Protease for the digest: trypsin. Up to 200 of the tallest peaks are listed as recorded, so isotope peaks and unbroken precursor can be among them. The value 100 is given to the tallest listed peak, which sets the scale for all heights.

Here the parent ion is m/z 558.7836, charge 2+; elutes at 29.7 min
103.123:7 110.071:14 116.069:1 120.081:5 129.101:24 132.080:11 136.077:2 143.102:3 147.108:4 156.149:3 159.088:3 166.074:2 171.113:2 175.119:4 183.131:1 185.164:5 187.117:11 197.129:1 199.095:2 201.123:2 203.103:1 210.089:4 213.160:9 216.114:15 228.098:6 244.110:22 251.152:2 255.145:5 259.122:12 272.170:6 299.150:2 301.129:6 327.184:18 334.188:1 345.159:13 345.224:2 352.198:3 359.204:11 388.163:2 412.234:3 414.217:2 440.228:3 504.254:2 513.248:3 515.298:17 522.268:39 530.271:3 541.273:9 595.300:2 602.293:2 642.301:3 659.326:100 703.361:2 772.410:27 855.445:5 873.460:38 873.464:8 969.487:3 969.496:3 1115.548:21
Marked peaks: y1 +R (175.119) | y2 +P (272.170) | y3 +S (359.204) | y4 +Y (522.268) | y5 +H (659.326) | y6 +I (772.410) | y7 +T (873.460) | y8++ +W (530.271) | b2 +GW (244.110) | b3 +T (345.159) | b5 +IH (595.300) | y2-NH3 (255.145) | y4-H2O (504.254) | y5-NH3 (642.301) | y7-H2O (855.445) | b4-H2O (440.228) | a2 (216.114) | IH internal (251.152) | HY internal (301.129) | TIH-H2O internal (334.188) | TIH internal (352.198) | HYS internal (388.163) | IHY internal (414.217) | immonium H (110.071) | immonium Y (136.077)
Possible identities:
1) GWTIHYSPR (99%)
Modified residues: none
Monoisotopic mass: 1115.5512 Da
Matched intensity: 61%
Precursor neutral mass: 1115.553 Da
Cleavage: one end was not made by the enzyme
Order not shown by the fragments: none